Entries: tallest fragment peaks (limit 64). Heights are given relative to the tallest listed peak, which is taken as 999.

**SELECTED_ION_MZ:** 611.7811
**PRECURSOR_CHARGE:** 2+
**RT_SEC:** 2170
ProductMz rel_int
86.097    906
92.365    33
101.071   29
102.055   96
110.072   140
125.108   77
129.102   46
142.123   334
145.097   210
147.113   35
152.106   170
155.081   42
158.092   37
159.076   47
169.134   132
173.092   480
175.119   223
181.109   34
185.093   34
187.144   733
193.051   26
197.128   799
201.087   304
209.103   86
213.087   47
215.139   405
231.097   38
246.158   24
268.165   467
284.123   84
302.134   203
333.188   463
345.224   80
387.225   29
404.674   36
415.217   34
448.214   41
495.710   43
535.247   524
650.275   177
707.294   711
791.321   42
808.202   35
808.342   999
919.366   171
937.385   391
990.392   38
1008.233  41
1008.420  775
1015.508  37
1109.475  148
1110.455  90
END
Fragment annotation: 175.119: y1, 246.158: y2, 333.188: y3, 448.214: y4, 535.247: y5, 650.275: y6, 707.294: y7, 808.342: y8, 404.674: y8++, 937.385: y9, 1008.420: y10, 1109.475: y11, 215.139: b2, 415.217: b4, 158.092: y1-NH3, 791.321: y8-NH3, 919.366: y9-H2O, 495.710: y10-H2O++, 197.128: b2-H2O, 268.165: b3-H2O, 187.144: a2, 387.225: a4, 145.097: int. TA-CO, 155.081: int. TA-H2O, 159.076: int. TG, 173.092: int. TA, 201.087: int. AE, 213.087: int. ET-H2O, 231.097: int. ET, 284.123: int. TAE-H2O, 302.134: int. TAE, 86.097: Imm-L/I, 102.055: Imm-E
Possible identities: {"LTAETGDSDSAR": "99%"}
PTMs: none | Monoisotopic mass: 1221.5473 Da | Backbone bonds with an ion: 11 of 11 | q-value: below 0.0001 | Source protein: Uncharacterized protein (LOC100780000, I1KRM4) | Position in protein: 139-150 | Protein's organism: Glycine max | Observed mass: 1221.548 Da

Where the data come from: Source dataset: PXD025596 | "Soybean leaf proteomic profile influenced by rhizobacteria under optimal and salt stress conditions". The sample is from Glycine max. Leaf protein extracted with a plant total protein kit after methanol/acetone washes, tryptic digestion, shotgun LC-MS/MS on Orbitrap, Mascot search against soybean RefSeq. Conditions of this sample: material: leaf; setting: growth chamber, vermiculite; time: 28 days after planting. Digested with trypsin. The instrument used was Q Exactive HF.